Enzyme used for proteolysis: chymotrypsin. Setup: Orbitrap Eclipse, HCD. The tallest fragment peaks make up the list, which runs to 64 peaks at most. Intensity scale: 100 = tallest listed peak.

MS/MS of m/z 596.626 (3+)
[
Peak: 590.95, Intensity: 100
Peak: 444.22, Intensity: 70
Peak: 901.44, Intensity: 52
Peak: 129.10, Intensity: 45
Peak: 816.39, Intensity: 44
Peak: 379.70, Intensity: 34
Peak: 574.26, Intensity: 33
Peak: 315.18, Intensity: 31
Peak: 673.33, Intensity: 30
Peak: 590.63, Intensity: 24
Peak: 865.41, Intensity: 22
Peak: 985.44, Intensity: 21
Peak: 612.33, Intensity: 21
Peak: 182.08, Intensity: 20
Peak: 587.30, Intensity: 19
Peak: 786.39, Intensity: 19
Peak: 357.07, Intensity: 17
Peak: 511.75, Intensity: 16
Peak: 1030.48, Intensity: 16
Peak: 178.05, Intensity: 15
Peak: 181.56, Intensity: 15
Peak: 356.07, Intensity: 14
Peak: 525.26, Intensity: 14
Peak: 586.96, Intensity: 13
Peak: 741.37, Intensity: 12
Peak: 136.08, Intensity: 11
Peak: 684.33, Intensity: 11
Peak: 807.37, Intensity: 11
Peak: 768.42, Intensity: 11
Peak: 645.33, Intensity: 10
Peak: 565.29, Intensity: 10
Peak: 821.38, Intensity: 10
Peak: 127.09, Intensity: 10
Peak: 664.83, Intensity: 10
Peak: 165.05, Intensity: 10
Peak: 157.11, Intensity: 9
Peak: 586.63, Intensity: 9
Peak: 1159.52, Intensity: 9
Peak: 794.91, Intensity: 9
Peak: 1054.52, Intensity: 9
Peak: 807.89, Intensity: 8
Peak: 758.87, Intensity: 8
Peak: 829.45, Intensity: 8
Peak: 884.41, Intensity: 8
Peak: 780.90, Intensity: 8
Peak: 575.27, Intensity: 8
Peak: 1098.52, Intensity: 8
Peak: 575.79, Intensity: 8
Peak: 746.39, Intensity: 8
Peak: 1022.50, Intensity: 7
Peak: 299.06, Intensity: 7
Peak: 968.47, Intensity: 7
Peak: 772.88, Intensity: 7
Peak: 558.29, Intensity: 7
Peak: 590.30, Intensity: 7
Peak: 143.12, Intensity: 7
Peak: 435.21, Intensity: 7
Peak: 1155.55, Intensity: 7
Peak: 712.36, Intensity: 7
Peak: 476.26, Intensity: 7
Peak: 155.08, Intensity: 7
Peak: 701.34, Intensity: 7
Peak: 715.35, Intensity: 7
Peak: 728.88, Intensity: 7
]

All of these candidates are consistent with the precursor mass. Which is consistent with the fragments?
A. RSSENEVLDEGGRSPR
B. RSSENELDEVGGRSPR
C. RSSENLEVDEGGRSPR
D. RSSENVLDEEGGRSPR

Which one? D, RSSENVLDEEGGRSPR.

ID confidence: 99%
Peak labels: 315.18 y6^2+; 379.70 y7^2+; 444.22 y8^2+; 664.83 y12^2+; 772.88 y14^2+; 816.39 y15^2+; 574.26 b5; 673.33 b6; 901.44 b8; 1030.48 b9; 1159.52 b10; 807.37 b15^2+; 157.11 y1-18; 612.33 y6-17; 741.37 y7-17; 435.21 y8-18^2+; 985.44 y9-17; 1098.52 y10-17; 884.41 b8-17; 645.33 a6; 590.63 parent-18^3+; 590.95 parent-17^3+